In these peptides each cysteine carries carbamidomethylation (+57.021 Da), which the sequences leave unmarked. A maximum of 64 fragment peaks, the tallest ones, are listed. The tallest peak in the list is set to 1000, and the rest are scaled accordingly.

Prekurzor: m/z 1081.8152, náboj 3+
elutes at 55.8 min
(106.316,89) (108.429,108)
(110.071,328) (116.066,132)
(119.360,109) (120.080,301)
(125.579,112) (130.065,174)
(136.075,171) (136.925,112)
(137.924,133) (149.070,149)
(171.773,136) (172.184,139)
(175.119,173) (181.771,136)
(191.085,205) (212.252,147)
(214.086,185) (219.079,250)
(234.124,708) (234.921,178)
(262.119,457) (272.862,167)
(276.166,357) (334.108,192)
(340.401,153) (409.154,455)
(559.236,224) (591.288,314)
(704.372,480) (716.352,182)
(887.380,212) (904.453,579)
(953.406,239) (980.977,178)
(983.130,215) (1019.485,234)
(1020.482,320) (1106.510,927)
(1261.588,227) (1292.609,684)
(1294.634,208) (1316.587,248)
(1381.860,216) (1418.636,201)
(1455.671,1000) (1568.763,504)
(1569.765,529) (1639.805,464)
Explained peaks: 110.07 -> imm(H) | 120.08 -> imm(F) | 136.08 -> imm(Y) | 175.12 -> y1 | 191.09 -> int(M(+15.99)A-CO) | 219.08 -> int(M(+15.99)A) | 234.12 -> a2 | 262.12 -> b2 | 276.17 -> y2 | 334.11 -> int(M(+15.99)AD) | 409.15 -> b3 | 591.29 -> y4 | 704.37 -> y5 | 904.45 -> y7 | 1019.49 -> y8 | 1106.51 -> y9 | 1292.61 -> y11 | 1455.67 -> y12 | 1568.76 -> y13 | 1569.77 -> y13 M+1 | 1639.81 -> y14
Top hit: NFM(+15.99)ADQSNEDIWHAIYSVSDAEIWETR
Estimated probability: 0.99
Alternatives: -
Modified residues: oxidation on M3
Chemical formula: C142H203N37O49S
Calculated mass: 3242.4251 Da
Error: -0.4 ppm
Explained intensity: 65%
Bond coverage: 13 of 26
Neutral mass: 3242.424 Da
Residues the ladder does not order: N1-F2, A4-H13, S17-V18, A21-E22, W24-E25

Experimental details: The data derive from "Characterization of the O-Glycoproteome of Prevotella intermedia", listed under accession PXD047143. The origin of the sample is Prevotella intermedia ATCC 25611 = DSM 20706. Sample details: strain: ATCC 25611. Cleaved with trypsin. Instrument used: Orbitrap Fusion Lumos.